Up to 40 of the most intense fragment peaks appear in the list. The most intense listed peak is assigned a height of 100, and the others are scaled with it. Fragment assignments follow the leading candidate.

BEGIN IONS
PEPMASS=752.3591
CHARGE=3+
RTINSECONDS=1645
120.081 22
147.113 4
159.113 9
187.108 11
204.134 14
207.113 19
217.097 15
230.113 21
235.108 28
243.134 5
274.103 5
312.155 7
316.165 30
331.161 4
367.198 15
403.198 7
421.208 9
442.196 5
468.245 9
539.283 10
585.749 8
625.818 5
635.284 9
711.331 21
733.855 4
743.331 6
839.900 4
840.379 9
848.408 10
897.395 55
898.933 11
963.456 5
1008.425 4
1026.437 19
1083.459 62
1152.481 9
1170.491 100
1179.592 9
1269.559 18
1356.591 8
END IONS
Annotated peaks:
230.113 → y2+
331.161 → y3+
1179.592 → y10+
625.818 → y11++
848.408 → y16++
898.933 → y17++
963.456 → y18++
839.900 → y16-NH3++
312.155 → b3-H2O+
Plausible peptides:
1. ESLETGSSVDAPPRPYHTTPN, probability 0.90
Modifications: none | Precursor error: +2.3 ppm | Explained intensity: 12% | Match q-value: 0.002 | Organism: Mus musculus | Observed mass: 2254.055 Da | Specificity: one end was not made by the enzyme | Residues whose order the peaks leave open: E1-L3, G6-D10, P12-T18, P20-N21

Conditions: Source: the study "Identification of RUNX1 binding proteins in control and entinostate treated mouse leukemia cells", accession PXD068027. Taxonomy: Mus musculus. Experimental condition: strain: CM+ leukemia cells (Cbfb+/56M, Mx1-Cre+), mixed C57BL/6;129S background; material: leukemia cells, nuclear lysate; health: acute myeloid leukemia; treatment: vehicle (DMSO); time: 24 h; extract: anti-RUNX1 immunoprecipitation. Proteins were proteolysed with trypsin. Instrument: Orbitrap Fusion Lumos (fragmentation by HCD).